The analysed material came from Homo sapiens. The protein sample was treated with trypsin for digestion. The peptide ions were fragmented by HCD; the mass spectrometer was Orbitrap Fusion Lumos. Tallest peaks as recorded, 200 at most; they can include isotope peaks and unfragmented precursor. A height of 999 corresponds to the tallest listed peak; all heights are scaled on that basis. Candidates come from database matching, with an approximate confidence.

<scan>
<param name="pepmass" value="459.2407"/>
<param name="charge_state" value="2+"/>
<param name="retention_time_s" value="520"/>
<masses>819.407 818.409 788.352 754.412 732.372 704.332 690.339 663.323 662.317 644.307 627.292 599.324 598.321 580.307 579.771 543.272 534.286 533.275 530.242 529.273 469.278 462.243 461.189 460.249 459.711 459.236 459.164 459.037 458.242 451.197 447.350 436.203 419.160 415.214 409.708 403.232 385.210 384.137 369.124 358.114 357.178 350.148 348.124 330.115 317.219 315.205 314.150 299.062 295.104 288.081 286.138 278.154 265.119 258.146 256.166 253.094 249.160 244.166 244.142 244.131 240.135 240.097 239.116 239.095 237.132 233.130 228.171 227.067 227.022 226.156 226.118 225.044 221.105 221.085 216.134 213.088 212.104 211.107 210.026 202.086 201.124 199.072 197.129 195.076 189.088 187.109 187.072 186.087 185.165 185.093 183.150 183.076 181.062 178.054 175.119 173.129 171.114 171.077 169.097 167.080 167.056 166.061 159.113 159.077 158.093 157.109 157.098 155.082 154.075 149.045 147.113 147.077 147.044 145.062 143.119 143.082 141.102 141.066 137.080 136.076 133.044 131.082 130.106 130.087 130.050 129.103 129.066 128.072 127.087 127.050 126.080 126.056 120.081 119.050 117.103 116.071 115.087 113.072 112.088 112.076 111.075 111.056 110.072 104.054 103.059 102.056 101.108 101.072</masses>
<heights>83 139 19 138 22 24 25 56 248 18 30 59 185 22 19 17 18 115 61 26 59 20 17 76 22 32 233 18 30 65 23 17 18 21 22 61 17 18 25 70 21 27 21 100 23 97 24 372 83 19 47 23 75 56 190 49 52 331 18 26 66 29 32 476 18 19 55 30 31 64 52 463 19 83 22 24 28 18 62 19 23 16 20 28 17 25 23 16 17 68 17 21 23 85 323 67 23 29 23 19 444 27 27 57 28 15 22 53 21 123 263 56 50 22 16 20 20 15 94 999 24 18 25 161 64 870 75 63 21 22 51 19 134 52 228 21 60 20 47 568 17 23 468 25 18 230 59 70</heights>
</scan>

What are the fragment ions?
101.11 -> immonium K, 102.06 -> immonium E, 103.06 -> immonium E isotope, 104.05 -> immonium M, 129.10 -> y1-H2O, 130.09 -> y1-NH3, 130.11 -> y1-H2O isotope, 147.11 -> y1, 226.16 -> y2-H2O, 228.17 -> a2, 244.17 -> y2, 256.17 -> b2, 315.21 -> y3, 385.21 -> b3, 409.71 -> y7++, 462.24 -> y4, 469.28 -> y5-CH4SO, 533.28 -> y5, 598.32 -> y6-CH4SO, 599.32 -> y6-CH4SO isotope, 644.31 -> y6-H2O, 662.32 -> y6, 663.32 -> y6 isotope, 754.41 -> y7-CH4SO, 818.41 -> y7, 819.41 -> y7 isotope

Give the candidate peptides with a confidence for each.
VK(fo)EAM(ox)APK 90%

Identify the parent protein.
Beta-casein (CSN2, P02666, Bos taurus), residues 113 to 120.

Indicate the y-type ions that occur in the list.
y1, y2, y3, y4, y5, y6 and y7.

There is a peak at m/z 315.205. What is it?
That peak, m/z 315.205, is y3: the last 3 residues (APK), charge 1+.

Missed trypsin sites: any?
The peptide contains none.